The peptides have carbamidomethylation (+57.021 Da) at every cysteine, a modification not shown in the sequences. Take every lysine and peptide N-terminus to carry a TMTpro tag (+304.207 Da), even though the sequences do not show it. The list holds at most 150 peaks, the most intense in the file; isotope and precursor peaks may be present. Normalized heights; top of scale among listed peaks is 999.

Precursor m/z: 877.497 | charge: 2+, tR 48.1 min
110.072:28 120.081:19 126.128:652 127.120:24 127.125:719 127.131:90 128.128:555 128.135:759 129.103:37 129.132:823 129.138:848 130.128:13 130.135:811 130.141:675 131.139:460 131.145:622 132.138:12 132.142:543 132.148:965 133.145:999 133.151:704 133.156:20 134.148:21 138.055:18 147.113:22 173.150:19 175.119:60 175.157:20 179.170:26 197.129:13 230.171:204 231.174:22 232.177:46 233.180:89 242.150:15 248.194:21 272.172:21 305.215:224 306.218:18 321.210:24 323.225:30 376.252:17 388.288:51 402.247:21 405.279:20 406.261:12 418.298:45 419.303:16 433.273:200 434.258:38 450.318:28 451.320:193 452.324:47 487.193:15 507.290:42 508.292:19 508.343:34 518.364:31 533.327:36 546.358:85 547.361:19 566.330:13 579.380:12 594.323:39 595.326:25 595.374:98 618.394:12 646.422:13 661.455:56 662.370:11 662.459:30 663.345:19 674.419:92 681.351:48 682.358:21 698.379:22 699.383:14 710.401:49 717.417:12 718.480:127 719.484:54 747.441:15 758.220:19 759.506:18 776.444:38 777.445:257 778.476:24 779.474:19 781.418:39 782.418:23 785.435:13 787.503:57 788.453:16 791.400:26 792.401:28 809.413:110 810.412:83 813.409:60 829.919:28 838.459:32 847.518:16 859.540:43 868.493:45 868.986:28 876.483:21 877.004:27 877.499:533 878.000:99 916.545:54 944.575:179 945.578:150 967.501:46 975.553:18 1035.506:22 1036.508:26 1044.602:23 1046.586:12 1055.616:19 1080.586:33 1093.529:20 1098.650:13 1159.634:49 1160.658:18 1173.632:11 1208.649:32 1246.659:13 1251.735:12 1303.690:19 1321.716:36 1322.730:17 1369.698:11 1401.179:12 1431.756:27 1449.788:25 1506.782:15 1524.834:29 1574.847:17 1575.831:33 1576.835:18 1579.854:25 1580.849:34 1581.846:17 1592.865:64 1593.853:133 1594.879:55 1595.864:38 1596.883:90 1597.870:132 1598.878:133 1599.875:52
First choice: QIQLEQDSGK
Estimated confidence: probable
Molecular formula: C63[13C]14H130N16[15N]4O25
Calculated mass: 1752.9867 Da
Bonds covered: 9 of 9
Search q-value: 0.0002
Protein match: Glutamyl-tRNA(Gln) amidotransferase subunit B, mitochondrial (GATB, O75879)
Position in protein: 187-196
Organism: Homo sapiens
Observed mass: 1752.979 Da
Peak annotations:
ion	m/z
y1	451.32
y2	508.34
y3	595.37
y4	710.40
y5	838.46
y6	967.50
y7	1080.59
y8	1208.65
b1	433.27
b2	546.36
b3	674.42
b4	787.50
b5	916.55
b6	1044.60
b7	1159.63
b8	1246.66
b9	1303.69
a1	405.28
a2	518.36
a3	646.42
a4	759.51
parent-H2O^2	868.49
parent^2	877.50
intact tag	305.22
reporter	126.13
reporter	127.12
reporter	127.13
reporter	127.13
reporter	128.13
reporter	128.14
reporter	129.13
reporter	129.14
reporter	130.13
reporter	130.14
reporter	130.14
reporter	131.14
reporter	131.15
reporter	132.14
reporter	132.14
reporter	132.15
reporter	133.15
reporter	133.15
reporter	133.16
reporter	134.15
intact tag 13C	306.22
y1 13C	452.32
b2 13C	547.36
parent^2 13C	878.00

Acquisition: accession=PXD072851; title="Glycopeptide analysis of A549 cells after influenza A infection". The protease here was trypsin. Ions fragmented via HCD.